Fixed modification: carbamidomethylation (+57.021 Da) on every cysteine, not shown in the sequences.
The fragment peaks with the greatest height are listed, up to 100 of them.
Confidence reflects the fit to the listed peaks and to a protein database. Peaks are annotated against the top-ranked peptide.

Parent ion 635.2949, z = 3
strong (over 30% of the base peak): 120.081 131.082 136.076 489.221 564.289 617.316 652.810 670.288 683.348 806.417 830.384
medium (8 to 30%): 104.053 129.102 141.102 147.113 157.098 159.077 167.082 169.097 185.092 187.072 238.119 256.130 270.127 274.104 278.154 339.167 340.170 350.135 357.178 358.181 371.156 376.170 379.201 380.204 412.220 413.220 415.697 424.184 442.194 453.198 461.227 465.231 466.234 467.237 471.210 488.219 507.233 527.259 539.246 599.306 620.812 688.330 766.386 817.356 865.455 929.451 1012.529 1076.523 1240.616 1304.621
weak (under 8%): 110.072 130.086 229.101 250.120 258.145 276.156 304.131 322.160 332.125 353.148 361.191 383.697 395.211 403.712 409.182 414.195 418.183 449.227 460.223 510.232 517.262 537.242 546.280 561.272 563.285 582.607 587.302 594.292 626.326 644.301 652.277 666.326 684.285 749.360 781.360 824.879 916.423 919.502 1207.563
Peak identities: 104.05: imm(M), 110.07: imm(H), 120.08: imm(F), 129.10: y1-H2O, 130.09: y1-NH3, 131.08: a2, 147.11: y1, 159.08: b2, 238.12: b3-H2O, 256.13: b3, 258.15: y2-H2O, 274.10: SAD internal, 276.16: y2, 304.13: VM[+15.9949]G internal, 371.16: PSAD internal, 376.17: PMF internal, 383.70: y7-CH4SO²⁺, 414.20: b5, 415.70: y7²⁺, 442.19: PSADA internal, 465.23: y8²⁺, 510.23: y4-NH3, 527.26: y4, 539.25: PSADAP internal, 582.61: y16³⁺, 620.81: y11-CH4SO²⁺, 626.33: y5, 644.30: y11-NH3²⁺, 652.81: y11²⁺, 666.33: y6-NH3, 683.35: y6, 688.33: y12²⁺, 749.36: y14-CH4SO²⁺, 766.39: y7-CH4SO, 781.36: y14²⁺, 824.88: y15²⁺, 830.38: y7, 865.46: y8-CH4SO, 929.45: y8, 1012.53: y9-CH4SO, 1076.52: y9, 1207.56: y10, 1240.62: y11-CH4SO, 1304.62: y11
Putative peptide: SAPSADAPMFVM[+15.9949]GVNHEK - 0.99
PTMs: oxidation on M12
Formula: C81H126N22O27S2
Calculated monoisotopic mass: 1902.8604 Da
Matched intensity: 45%
Bonds covered: 15 of 17
From protein: Glyceraldehyde-3-phosphate dehydrogenase (GAPDH, P04406)
Taxon: Homo sapiens
Measured neutral mass: 1902.863 Da

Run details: Sample: Homo sapiens. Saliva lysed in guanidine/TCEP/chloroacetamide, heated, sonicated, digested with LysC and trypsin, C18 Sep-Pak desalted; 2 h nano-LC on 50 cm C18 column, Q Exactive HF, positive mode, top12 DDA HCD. Sample conditions: material: stimulated saliva; extract: LysC and trypsin digest; method: nano-LC C18 reversed phase, Q Exactive HF, top12 DDA HCD. Fragmentation was done with HCD.